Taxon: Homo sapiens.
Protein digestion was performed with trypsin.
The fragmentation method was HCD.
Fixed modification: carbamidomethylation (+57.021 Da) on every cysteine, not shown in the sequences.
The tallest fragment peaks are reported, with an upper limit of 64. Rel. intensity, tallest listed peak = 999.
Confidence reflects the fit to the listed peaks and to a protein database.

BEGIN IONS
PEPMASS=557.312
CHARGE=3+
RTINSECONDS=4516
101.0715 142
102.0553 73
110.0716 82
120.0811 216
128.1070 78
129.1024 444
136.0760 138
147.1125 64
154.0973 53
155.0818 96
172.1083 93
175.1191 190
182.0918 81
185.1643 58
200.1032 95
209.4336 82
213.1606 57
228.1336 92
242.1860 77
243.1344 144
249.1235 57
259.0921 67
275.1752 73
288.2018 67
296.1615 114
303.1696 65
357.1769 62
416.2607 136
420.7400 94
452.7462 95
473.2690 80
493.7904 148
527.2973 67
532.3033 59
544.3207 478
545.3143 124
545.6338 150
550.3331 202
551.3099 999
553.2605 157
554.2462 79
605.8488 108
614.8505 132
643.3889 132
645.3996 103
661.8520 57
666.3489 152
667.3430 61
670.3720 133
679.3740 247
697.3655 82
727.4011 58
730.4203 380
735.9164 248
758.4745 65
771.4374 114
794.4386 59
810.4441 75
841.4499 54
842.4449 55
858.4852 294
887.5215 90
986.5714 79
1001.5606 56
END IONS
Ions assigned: 175.1191 -> y1, 288.2018 -> y2, 416.2607 -> y3, 544.3207 -> y4, 643.3889 -> y5, 730.4203 -> y6, 858.4852 -> y7, 986.5714 -> y8, 493.7904 -> y8^2, 550.3331 -> y9^2, 614.8505 -> y10^2, 679.3740 -> y11^2, 735.9164 -> y12^2, 771.4374 -> y13^2, 200.1032 -> b2, 527.2973 -> y4-NH3, 841.4499 -> y7-NH3, 420.7400 -> y7-H2O^2, 605.8488 -> y10-H2O^2, 670.3720 -> y11-H2O^2, 727.4011 -> y12-NH3^2, 182.0918 -> b2-H2O, 296.1615 -> b3-NH3, 553.2605 -> b5-H2O, 554.2462 -> b5-NH3, 666.3489 -> b6-H2O, 794.4386 -> b7-H2O, 101.0715 -> a1, 172.1083 -> a2, 551.3099 -> precursor-H2O^3, 228.1336 -> int(VQ), 242.1860 -> int(LK), 243.1344 -> int(LE), 259.0921 -> int(EE), 102.0553 -> imm(E)
Candidate: QALEELKQSVQQLR
Confidence in the match: 99%
PTMs: none; Molecular formula: C71H124N22O24; Calculated monoisotopic mass: 1668.9159 Da; Backbone bonds with an ion: 13 of 13; Protein's organism: Homo sapiens; Observed mass: 1668.914 Da